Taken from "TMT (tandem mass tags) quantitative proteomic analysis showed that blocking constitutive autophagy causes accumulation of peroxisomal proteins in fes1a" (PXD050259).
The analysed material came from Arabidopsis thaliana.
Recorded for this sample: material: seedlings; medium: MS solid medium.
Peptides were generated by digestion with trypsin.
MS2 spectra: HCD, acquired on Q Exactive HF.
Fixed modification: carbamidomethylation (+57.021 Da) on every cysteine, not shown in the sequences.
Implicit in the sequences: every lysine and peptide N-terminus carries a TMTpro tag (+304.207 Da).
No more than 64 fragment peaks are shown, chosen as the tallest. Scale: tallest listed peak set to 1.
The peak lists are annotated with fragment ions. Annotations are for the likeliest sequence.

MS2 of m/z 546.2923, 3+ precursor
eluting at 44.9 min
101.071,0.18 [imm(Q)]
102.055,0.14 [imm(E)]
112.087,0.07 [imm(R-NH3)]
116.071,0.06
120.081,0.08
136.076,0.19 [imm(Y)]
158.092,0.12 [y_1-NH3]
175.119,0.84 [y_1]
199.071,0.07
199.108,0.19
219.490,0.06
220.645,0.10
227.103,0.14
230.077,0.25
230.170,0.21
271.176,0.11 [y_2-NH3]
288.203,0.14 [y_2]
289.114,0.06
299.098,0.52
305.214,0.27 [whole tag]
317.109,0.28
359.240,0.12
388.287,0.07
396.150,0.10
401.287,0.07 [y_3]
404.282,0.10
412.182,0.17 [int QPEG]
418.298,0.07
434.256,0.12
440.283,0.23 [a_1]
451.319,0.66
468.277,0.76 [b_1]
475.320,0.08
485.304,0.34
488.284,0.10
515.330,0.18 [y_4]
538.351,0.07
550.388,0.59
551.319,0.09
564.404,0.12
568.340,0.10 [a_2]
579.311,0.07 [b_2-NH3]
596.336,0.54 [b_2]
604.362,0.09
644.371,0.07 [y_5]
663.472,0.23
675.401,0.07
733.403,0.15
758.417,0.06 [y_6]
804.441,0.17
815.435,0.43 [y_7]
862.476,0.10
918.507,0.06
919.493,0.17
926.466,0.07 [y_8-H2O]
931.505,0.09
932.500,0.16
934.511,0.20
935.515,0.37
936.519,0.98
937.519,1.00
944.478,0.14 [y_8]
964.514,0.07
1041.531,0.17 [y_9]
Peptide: YQPEGNENIIR (prob. 99%)
Theoretical neutral mass: 1635.8541 Da | Error: +0.6 ppm | Bonds covered: 10 of 10 | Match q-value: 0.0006 | Order not fixed by the main ion series: none